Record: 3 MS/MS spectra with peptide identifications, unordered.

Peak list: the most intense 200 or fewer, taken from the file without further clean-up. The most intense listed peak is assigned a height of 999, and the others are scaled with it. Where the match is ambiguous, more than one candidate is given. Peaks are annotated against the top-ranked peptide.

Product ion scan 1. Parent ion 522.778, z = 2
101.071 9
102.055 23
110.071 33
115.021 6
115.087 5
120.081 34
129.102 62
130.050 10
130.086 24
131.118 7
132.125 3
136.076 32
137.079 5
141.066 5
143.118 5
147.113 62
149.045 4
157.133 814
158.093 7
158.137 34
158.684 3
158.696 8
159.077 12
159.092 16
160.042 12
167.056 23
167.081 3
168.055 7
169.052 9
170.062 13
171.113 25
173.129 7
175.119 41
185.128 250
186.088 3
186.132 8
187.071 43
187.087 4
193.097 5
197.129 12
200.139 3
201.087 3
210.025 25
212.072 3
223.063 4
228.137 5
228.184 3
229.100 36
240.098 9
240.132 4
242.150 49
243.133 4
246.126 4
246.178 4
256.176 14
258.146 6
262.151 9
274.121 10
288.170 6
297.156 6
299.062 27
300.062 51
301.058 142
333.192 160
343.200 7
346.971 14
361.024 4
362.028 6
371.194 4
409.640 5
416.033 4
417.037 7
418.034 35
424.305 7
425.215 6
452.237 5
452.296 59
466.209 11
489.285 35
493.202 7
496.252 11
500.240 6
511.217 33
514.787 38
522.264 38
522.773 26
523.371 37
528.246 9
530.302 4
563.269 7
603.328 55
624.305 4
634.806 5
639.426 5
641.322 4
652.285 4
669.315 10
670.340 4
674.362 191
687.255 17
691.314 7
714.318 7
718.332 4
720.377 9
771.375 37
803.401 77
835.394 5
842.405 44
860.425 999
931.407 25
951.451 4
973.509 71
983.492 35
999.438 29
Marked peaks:
| m/z | ion |
|---|---|
| 147.113 | y1 |
| 333.192 | y2 |
| 489.285 | y4 |
| 603.328 | y5 |
| 674.362 | y6 |
| 803.401 | y7 |
| 860.425 | y8 |
| 973.509 | y9 |
| 185.128 | b2 |
| 242.150 | b3 |
| 371.194 | b4 |
| 129.102 | y1-H2O |
| 130.086 | y1-NH3 |
| 157.133 | a2 |
| 343.200 | a4 |
| 522.773 | prec²⁺ |
| 143.118 | internal-LG-CO |
| 158.093 | internal-AN-CO |
| 159.077 | internal-GE-CO |
| 171.113 | internal-LG |
| 186.088 | internal-AN |
| 187.071 | internal-GE |
| 201.087 | internal-EA |
| 102.055 | E immonium |
| 159.092 | W immonium |
| 158.137 | a2 13C |
| 186.132 | b2 13C |
Candidate sequences:
#1 ALGEANGVWK 0.99

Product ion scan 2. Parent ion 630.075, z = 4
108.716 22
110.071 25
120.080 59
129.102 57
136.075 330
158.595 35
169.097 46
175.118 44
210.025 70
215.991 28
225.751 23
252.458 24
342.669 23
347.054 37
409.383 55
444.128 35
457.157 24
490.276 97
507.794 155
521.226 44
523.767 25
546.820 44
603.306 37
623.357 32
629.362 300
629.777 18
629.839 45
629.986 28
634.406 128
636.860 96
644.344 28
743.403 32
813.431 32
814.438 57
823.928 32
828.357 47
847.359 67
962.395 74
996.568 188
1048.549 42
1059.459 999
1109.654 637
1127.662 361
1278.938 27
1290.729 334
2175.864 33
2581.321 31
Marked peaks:
| m/z | ion |
|---|---|
| 175.118 | y1 |
| 603.306 | y5 |
| 962.395 | y8 |
| 1059.459 | y9 |
| 507.794 | b9²⁺ |
| 1127.662 | b10 |
| 1290.729 | b11 |
| 521.226 | y9-H2O²⁺ |
| 996.568 | b9-H2O |
| 1109.654 | b10-H2O |
| 636.860 | b11-H2O²⁺ |
| 169.097 | internal-PA |
| 457.157 | internal-PDED |
| 110.071 | H immonium |
| 136.075 | Y immonium |
Candidate sequences:
#1 QHRPPALLTLYPAPDEDEAVER 0.90

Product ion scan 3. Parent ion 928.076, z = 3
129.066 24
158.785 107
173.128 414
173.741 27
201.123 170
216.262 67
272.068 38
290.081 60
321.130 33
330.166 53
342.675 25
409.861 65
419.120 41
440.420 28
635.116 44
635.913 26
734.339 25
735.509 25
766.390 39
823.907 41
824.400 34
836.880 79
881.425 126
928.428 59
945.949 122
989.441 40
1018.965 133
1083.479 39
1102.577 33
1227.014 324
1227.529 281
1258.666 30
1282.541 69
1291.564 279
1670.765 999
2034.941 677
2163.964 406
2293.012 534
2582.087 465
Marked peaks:
| m/z | ion |
|---|---|
| 766.390 | y13²⁺ |
| 823.907 | y14²⁺ |
| 881.425 | y15²⁺ |
| 945.949 | y16²⁺ |
| 989.441 | y17²⁺ |
| 2034.941 | y18 |
| 2163.964 | y19 |
| 2293.012 | y20 |
| 1227.014 | y21²⁺ |
| 2582.087 | y22 |
| 1291.564 | y22²⁺ |
| 201.123 | b2 |
| 330.166 | b3 |
| 1282.541 | y22-H2O²⁺ |
| 173.128 | a2 |
| 272.068 | internal-EC[+57.0215]-H2O |
| 290.081 | internal-EC[+57.0215] |
| 419.120 | internal-EC[+57.0215]E |
Candidate sequences:
#1 TVEC[+57.0215]EEGSEDDESLREMVELAAQR 0.90

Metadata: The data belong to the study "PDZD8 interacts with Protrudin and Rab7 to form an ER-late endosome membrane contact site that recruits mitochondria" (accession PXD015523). This one is from Homo sapiens. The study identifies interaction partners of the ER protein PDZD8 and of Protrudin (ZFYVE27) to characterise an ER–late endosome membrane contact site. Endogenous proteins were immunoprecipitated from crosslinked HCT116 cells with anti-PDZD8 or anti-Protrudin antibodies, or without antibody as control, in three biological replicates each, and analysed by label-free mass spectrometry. The protease here was trypsin. Instrument | Q Exactive Plus. These are deconvoluted peaks, so an ion of higher charge, the precursor included, can appear at its 1+ m/z.